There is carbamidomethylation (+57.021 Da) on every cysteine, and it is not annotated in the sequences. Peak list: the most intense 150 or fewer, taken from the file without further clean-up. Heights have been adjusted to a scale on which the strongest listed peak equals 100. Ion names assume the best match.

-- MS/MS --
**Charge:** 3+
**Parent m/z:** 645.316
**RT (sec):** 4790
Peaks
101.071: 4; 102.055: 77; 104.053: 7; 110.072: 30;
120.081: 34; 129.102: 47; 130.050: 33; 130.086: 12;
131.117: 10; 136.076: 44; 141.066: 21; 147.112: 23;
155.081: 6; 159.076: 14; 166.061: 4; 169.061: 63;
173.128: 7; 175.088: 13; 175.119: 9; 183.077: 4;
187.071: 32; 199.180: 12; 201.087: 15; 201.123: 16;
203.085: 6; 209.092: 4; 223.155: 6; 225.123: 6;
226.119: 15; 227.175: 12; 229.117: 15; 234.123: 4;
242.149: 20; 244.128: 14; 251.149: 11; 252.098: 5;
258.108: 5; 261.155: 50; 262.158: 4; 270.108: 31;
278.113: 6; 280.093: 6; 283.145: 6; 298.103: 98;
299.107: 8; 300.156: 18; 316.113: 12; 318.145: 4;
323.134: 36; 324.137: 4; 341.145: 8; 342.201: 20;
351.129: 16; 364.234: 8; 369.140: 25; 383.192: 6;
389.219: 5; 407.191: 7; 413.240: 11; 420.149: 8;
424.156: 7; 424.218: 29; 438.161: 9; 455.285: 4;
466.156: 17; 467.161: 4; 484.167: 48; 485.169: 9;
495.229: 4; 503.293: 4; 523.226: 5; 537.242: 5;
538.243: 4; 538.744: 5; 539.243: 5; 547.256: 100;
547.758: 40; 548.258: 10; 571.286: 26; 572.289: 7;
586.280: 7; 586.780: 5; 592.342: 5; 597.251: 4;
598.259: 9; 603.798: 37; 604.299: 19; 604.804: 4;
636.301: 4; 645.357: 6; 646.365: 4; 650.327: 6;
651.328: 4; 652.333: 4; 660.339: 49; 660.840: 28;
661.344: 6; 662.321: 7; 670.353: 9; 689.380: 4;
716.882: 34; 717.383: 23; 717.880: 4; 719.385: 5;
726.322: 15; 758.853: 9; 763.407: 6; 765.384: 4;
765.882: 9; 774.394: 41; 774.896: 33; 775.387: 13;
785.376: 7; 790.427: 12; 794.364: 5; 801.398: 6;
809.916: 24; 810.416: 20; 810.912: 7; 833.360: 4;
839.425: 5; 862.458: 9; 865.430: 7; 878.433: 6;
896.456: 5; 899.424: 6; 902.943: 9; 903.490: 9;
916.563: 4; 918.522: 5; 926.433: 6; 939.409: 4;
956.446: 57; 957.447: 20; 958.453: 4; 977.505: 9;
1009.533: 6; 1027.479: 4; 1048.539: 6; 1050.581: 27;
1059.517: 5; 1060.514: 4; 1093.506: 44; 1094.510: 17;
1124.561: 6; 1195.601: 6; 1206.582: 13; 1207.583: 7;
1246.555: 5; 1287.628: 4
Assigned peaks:
102.06  a1
110.07  imm(H)
120.08  imm(F)
129.10  y1-H2O
130.09  y1-NH3
136.08  imm(Y)
147.11  y1
159.08  a2
169.06  b2-H2O
183.08  internal EA-H2O
187.07  b2
199.18  internal IL-CO
201.09  internal EA
201.12  internal DI-CO
223.16  internal LH-CO
227.18  internal IL
229.12  internal DI
244.13  y2-NH3
251.15  internal LH
258.11  internal GEA
261.16  y2
262.16  y2 iso1
278.11  internal YN
298.10  b3-H2O
299.11  b3-H2O iso1
300.16  internal ADI
316.11  b3
342.20  internal DIL
364.23  internal LLH
369.14  b4-H2O
407.19  y3-NH3
413.24  internal ADIL
424.16  internal HGND
424.22  y3
455.29  internal DILL
484.17  b5-H2O
485.17  b5-H2O iso1
538.74  y9-NH3++
539.24  y9-NH3++ iso1
547.26  y9++
547.76  y9++ iso1
548.26  y9++ iso2
571.29  y4
572.29  y4 iso1
597.25  b6-H2O
603.80  y10++
604.30  y10++ iso1
604.80  y10++ iso2
660.34  y11++
660.84  y11++ iso1
661.34  y11++ iso2
670.35  y5
716.88  y12++
717.38  y12++ iso1
717.88  y12++ iso2
765.38  y13-H2O++
765.88  y13-NH3++
774.39  y13++
774.90  y13++ iso1
785.38  y6
801.40  y14-NH3++
809.92  y14++
810.42  y14++ iso1
810.91  y14++ iso2
865.43  y15-H2O++
899.42  y7
902.94  y16++
956.45  y8
957.45  y8 iso1
958.45  y8 iso2
1093.51  y9
1094.51  y9 iso1
1206.58  y10
1207.58  y10 iso1
Peptide: EGEADILLHGNDVFYNK (0.99)
Calculated mass: 1932.9218 Da
Share of listed intensity explained: 72%
Backbone bonds with an ion: 16 of 16
Measured neutral mass: 1932.926 Da
Residues the ladder does not order: none

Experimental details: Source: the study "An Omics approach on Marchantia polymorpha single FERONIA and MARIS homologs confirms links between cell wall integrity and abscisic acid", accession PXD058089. Organism of origin: Marchantia polymorpha. Proteolysis was carried out with trypsin. Fragmentation by HCD; spectra measured on Q Exactive Plus.